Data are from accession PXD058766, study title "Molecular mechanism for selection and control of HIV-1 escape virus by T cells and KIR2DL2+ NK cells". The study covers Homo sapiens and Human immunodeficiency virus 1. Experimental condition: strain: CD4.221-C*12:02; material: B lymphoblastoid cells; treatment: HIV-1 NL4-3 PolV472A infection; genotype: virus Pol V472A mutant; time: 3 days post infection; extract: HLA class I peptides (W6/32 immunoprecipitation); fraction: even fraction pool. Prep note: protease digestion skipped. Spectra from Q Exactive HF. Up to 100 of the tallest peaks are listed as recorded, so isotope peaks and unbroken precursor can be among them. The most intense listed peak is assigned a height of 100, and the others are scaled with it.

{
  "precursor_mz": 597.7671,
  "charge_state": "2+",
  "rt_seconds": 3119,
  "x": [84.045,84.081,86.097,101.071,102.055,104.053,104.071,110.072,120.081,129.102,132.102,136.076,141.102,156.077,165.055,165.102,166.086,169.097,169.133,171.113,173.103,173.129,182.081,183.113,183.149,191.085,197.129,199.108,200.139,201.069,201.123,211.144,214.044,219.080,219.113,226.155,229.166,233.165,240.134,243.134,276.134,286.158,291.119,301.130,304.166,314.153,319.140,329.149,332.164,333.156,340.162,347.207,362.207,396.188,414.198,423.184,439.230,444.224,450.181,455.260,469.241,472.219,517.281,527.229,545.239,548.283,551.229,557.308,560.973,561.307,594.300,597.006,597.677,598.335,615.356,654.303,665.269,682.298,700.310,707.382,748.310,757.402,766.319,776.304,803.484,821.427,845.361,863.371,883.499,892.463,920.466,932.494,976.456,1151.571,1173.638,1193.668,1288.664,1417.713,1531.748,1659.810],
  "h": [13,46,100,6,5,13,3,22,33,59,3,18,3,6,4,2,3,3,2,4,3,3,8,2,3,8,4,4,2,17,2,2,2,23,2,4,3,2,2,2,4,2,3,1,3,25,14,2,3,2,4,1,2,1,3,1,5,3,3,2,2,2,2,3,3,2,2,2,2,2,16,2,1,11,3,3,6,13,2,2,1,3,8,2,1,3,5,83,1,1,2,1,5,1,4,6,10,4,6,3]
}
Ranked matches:
* MSIPTNTMHY: 99%
Mods: none
Molecular formula: C51H79N13O16S2
Precursor mass error: -1.1 ppm
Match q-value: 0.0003
From protein: Histone-arginine methyltransferase CARM1 (CARM1, Q86X55)
Location: 597-606
Precursor neutral mass: 1193.520 Da
Residues whose order the peaks leave open: M1-S2
Peak identities: 86.097 -> imm(L/I), 104.053 -> imm(M), 110.072 -> imm(H), 136.076 -> imm(Y), 171.113 -> internal PT-28, 173.129 -> internal SI-28, 182.081 -> y1, 183.113 -> internal SI-18, 183.149 -> internal IP-28, 191.085 -> a2, 199.108 -> internal PT, 201.069 -> b2-18, 201.123 -> internal SI, 211.144 -> internal IP, 219.080 -> b2, 301.130 -> y2-18, 304.166 -> a3, 314.153 -> b3-18, 319.140 -> y2, 332.164 -> b3, 414.198 -> internal PTNT, 423.184 -> y7-18^2, 450.181 -> y3, 545.239 -> internal PTNTM, 551.229 -> y4, 665.269 -> y5, 682.298 -> internal PTNTMH, 748.310 -> y6-18, 766.319 -> y6, 845.361 -> y7-18, 863.371 -> y7, 976.456 -> y8